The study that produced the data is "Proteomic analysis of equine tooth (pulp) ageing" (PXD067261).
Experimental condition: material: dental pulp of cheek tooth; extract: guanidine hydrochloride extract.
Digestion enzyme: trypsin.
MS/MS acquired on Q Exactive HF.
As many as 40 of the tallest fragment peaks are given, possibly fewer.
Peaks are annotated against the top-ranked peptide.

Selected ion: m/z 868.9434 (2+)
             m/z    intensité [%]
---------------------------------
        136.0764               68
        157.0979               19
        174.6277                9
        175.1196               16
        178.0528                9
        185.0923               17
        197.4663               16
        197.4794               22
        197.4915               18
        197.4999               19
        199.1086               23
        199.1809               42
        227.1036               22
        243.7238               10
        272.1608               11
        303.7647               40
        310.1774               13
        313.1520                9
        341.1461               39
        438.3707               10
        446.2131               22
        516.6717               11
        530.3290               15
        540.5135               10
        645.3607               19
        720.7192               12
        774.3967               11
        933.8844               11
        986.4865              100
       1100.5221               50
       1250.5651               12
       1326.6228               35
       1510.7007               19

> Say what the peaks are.
986.4865 -> y8; 1100.5221 -> y9; 199.1809 -> a2; 341.1461 -> internal PEN; 1326.6228 -> y11; 199.1086 -> internal PE-CO; 227.1036 -> internal PE; 1510.7007 -> y13; 645.3607 -> y5; 157.0979 -> internal PS-CO; 185.0923 -> internal PS; 175.1196 -> y1; 530.3290 -> y4; 774.3967 -> y6

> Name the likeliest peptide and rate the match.
IIPSPENPN[+0.9840]EDILER
Certainty: 0.95

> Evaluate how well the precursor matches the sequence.
m/z (calc) = 868.9387; error = +5.4 ppm.

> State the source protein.
Joining chain of multimeric IgA and IgM (A0A9L0RV55), residues 238 to 252; it is shared, with other genes numbering 8.

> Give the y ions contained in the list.
y1, y4, y5, y6, y8, y9, y11 and y13.